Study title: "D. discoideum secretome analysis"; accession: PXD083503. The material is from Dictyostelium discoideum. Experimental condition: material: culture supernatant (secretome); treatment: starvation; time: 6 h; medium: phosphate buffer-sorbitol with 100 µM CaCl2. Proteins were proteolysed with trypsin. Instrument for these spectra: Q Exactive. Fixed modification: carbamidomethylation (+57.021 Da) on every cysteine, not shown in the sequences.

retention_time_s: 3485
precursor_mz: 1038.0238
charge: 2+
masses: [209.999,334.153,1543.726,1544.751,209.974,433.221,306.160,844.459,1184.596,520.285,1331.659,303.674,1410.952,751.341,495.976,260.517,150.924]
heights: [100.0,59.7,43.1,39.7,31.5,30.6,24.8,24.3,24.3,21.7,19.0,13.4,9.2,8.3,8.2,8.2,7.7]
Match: WFVVPDFPNEPQVPFTR
Match probability: 90%
Chemical formula: C101H139N23O25
Monoisotopic mass: 2074.0312 Da
Intensity explained: 52%
Cleavages seen: 7 of 16
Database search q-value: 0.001
Protein's organism: Dictyostelium discoideum
Precursor neutral mass: 2074.033 Da
Order not fixed by the main ion series: W1-F2, P5-D6, P8-E10, P11-V13, P14-R17
Peak identities:
- a2, 306.160
- b2, 334.153
- b3, 433.221
- y4, 520.285
- y7, 844.459
- y10, 1184.596
- y11, 1331.659
- y13, 1543.726